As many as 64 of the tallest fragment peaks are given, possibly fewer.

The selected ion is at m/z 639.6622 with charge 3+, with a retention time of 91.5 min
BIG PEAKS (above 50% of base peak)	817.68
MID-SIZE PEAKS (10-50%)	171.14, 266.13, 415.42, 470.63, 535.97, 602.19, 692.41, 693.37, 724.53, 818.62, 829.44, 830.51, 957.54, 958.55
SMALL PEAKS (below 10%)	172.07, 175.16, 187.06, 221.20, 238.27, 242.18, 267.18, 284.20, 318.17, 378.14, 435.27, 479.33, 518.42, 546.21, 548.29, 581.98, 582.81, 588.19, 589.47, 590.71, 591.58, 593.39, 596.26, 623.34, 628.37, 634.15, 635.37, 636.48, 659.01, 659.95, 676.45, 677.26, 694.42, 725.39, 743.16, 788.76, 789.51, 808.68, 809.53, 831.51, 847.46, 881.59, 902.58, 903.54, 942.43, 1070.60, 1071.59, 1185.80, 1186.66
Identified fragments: {"b(3)++": 171.14, "y(1)": 175.16, "b(2)-H2O": 266.13, "b(2)": 284.20, "y(5)++": 318.17, "y(7)++ or b(7)-H2O++": 415.42, "y(3)": 435.27, "y(8)++": 479.33, "y(9)++ or b(9)-H2O++": 535.97, "y(4)": 548.29, "y(15)+++": 588.19, "y(10)++": 593.39, "y(5)": 635.37, "y(5) isotope": 636.48, "y(11)++": 659.01, "y(6)": 692.41, "y(6) isotope": 693.37, "y(12)++": 724.53, "y(14)++": 817.68, "y(7)": 829.44, "y(7) isotope": 830.51, "b(7)": 847.46, "y(15)++": 881.59, "b(8)-H2O": 942.43, "y(8)": 957.54, "y(9)": 1070.60}
First choice: [Acetyl]-LKGEMMDLQHGSLFLR, more likely than not, 65%; alternatively LK[Acetyl]GEMMDLQHGSLFLR, less likely, 20%
Positional isomers that this scan does not fully resolve.

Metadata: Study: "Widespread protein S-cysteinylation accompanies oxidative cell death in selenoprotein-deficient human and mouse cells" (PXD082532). Species in the dataset: Homo sapiens and Mus musculus. The study asks whether disrupting selenocysteine metabolism upstream of GPX4 drives oxidative cell death, measuring protein S-cysteinylation. PSTK-knockout human HT-1080 cells and Txnrd1-knockout mouse Pfa1 cells were treated with or without buthionine sulfoximine to deplete glutathione, in the presence of liproxstatin-1, and cysteinylated, NEM-capped and unmodified cysteines were quantified in the same run. Sample details: extract: in-gel tryptic digest. Protease: trypsin. Instrument: Orbitrap Fusion Lumos; fragmentation: HCD. Expect fragment mass errors of up to 0.5 m/z.